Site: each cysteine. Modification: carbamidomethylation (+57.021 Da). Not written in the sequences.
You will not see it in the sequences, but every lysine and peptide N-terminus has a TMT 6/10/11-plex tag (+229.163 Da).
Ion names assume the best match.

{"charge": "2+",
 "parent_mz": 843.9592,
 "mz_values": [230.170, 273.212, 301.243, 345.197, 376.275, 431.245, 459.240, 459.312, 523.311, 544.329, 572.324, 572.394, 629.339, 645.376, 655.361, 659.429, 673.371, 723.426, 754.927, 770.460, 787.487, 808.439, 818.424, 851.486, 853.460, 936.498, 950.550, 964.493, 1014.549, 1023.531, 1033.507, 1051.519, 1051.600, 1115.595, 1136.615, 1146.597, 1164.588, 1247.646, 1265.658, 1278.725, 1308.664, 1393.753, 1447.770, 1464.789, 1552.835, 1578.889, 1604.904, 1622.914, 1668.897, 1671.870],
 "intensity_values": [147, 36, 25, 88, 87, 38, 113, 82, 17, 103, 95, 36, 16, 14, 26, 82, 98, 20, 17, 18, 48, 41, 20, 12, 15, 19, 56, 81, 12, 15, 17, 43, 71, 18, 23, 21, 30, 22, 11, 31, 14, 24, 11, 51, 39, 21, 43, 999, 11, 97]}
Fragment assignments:
230.170: cleaved tag
345.197: b1
376.275: y1
431.245: a2
459.240: b2
459.312: y2-CH4SO
523.311: y2
544.329: a3
572.324: b3
572.394: y3-CH4SO
645.376: a4
655.361: b4-H2O
659.429: y4-CH4SO
673.371: b4
723.426: y4
787.487: y5-CH4SO
818.424: b5-H2O
851.486: y5
936.498: a6
950.550: y6-CH4SO
964.493: b6
1014.549: y6
1023.531: a7
1033.507: b7-H2O
1051.519: b7
1051.600: y7-CH4SO
1115.595: y7
1146.597: b8-H2O
1247.646: b9-CH4SO
1278.725: y9-CH4SO
Peptide: DNITYQSLM[Oxidation]K
Confidence: 0.99
Other possibilities: none found
Modified residues: oxidation on M9; Precursor mass error: -1.5 ppm; Matched intensity: 50%; Bond coverage: 9 of 9; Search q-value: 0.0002; Neutral mass: 1685.904 Da

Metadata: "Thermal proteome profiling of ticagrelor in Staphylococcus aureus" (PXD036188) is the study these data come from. Sampled organism(s): Staphylococcus aureus. Sample details: tmt mix: ticagrelor doses and temperatures (2D thermal proteome profiling). Digestion was done with trypsin. Acquired on Q Exactive.